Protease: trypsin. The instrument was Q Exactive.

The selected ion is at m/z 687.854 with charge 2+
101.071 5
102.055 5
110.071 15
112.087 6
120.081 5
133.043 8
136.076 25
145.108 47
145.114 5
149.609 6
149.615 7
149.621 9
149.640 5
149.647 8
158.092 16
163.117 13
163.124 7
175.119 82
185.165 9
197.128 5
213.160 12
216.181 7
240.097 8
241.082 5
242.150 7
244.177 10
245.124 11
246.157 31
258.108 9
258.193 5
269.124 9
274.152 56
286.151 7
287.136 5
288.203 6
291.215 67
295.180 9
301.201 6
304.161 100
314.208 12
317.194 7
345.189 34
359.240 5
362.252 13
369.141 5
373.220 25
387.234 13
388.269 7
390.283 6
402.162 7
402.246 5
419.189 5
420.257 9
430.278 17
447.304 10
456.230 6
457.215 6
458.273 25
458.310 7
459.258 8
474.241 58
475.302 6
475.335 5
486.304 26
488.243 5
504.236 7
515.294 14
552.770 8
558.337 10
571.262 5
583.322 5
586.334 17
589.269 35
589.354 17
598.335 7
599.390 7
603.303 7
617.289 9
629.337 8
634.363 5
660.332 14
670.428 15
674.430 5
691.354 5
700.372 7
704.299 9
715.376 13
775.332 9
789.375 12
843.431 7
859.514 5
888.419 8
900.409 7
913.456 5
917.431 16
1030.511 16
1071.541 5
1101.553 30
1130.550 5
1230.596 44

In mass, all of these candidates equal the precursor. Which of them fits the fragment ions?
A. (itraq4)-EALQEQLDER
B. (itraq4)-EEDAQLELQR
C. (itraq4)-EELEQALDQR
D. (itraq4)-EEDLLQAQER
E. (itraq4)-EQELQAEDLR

A

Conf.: 0.99
Peak labels:
101.071	immonium Q
102.055	immonium E
112.087	immonium R-NH3
145.108	whole tag
158.092	y1-NH3
175.119	y1
246.157	a1
274.152	b1
286.151	y2-H2O
287.136	y2-NH3
304.161	y2
317.194	a2
345.189	b2
402.162	y3-NH3
419.189	y3
430.278	a3
458.273	b3
558.337	a4
586.334	b4
660.332	y5
715.376	b5
789.375	y6
843.431	b6
900.409	y7-NH3
917.431	y7
1030.511	y8
1071.541	b8
1101.553	y9